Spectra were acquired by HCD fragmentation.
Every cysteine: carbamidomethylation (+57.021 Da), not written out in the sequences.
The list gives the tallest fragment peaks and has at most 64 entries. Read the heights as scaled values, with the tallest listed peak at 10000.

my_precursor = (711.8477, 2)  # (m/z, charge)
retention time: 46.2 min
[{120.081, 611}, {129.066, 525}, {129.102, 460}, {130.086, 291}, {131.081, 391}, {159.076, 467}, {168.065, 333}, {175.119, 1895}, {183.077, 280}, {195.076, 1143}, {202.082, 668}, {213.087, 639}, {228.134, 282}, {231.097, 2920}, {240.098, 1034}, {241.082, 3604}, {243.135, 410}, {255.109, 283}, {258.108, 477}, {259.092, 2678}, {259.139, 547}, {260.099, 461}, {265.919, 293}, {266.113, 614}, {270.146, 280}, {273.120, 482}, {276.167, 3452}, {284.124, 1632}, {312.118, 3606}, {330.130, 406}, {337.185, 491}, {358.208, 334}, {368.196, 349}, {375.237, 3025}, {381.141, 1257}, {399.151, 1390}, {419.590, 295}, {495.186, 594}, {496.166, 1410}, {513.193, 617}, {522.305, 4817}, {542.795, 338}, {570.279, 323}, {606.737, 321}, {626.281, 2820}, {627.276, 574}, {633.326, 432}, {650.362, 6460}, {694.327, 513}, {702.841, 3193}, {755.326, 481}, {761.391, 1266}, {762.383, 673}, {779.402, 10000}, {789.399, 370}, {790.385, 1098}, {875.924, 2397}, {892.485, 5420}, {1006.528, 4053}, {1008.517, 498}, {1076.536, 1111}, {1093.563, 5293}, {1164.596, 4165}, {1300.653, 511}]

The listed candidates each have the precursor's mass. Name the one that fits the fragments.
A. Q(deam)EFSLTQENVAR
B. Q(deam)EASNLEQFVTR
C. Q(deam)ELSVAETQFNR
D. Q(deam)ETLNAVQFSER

Best fit: B
Looking at matched b and y ions, we get 3 for A, 12 for B, 3 for C and 3 for D.

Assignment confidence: almost certain
Annotated peaks: 175.119 y_1; 276.167 y_2; 375.237 y_3; 522.305 y_4; 650.362 y_5; 779.402 y_6; 892.485 y_7; 1006.528 y_8; 1093.563 y_9; 1164.596 y_10; 259.092 b_2; 330.130 b_3; 259.139 y_2-NH3; 358.208 y_3-NH3; 633.326 y_5-NH3; 761.391 y_6-H2O; 762.383 y_6-NH3; 1076.536 y_9-NH3; 241.082 b_2-H2O; 312.118 b_3-H2O; 399.151 b_4-H2O; 513.193 b_5-H2O; 626.281 b_6-H2O; 755.326 b_7-H2O; 231.097 a_2; 702.841 p-H2O++; 131.081 int AS-CO; 159.076 int AS; 202.082 int SN; 228.134 int NL; 240.098 int EQ-H2O; 243.135 int LE; 255.109 int ASN-H2O; 258.108 int EQ; 273.120 int ASN; 120.081 imm. F